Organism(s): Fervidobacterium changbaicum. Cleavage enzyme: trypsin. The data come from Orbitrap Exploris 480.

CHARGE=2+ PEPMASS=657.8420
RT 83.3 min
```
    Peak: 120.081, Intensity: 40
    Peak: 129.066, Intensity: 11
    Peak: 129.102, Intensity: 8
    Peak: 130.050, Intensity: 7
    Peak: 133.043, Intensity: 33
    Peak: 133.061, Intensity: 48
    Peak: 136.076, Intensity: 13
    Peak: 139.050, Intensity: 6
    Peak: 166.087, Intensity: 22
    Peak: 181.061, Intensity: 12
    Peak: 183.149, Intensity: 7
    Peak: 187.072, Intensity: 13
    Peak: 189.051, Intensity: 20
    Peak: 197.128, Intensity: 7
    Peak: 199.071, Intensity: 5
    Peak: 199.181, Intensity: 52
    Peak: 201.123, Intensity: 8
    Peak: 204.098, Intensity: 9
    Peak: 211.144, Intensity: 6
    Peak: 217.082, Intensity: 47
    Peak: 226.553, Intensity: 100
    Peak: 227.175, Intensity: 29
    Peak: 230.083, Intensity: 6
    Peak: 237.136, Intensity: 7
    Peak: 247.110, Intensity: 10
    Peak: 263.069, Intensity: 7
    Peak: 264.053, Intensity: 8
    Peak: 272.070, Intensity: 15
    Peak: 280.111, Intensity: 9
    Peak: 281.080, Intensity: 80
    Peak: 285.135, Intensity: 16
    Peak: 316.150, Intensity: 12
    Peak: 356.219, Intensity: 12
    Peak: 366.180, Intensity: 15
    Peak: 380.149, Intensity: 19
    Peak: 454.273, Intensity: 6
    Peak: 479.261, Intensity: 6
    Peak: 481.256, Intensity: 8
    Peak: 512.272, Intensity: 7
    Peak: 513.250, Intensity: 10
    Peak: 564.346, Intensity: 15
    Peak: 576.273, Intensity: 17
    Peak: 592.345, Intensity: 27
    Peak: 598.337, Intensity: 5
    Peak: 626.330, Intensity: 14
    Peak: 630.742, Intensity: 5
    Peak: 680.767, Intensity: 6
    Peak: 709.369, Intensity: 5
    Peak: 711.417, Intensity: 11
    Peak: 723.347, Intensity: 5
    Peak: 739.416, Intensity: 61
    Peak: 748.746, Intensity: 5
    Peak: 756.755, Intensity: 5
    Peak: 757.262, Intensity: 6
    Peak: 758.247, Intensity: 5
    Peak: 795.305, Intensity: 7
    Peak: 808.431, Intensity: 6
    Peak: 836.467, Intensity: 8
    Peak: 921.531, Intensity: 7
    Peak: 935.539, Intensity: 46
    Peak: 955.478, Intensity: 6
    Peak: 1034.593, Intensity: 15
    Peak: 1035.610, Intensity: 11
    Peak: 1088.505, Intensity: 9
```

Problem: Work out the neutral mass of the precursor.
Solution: Evaluating 2 × (m/z − 1.00728) gives 1313.669 Da.

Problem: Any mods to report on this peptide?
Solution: Yep: oxidation on M10.

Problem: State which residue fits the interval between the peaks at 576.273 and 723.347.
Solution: For a gap of 147.074, the match is phenylalanine (F), with residue mass 147.068.

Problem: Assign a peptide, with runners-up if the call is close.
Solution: ILEVHFPVVM(+15.99)D
Match probability: 0.99
Close rivals: nothing close

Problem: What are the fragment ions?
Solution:
- 281.080: y2
- 380.149: y3
- 576.273: y5
- 723.347: y6
- 1088.505: y9
- 227.175: b2
- 356.219: b3
- 592.345: b5
- 739.416: b6
- 836.467: b7
- 935.539: b8
- 1034.593: b9
- 217.082: y2-CH4SO
- 263.069: y2-H2O
- 316.150: y3-CH4SO
- 512.272: y5-CH4SO
- 199.181: a2
- 711.417: a6
- 197.128: internal PV
- 237.136: internal VH
- 247.110: internal VM(+15.99)
- 285.135: internal HF
- 366.180: internal EVH
- 479.261: internal LEVH
- 481.256: internal VHFP
- 513.250: internal EVHF
- 120.081: imm F

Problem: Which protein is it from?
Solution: Glutamate dehydrogenase (CBS1_04315, A0ABX5QRC7), residues 46 to 56.

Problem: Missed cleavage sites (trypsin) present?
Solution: No missed cleavages.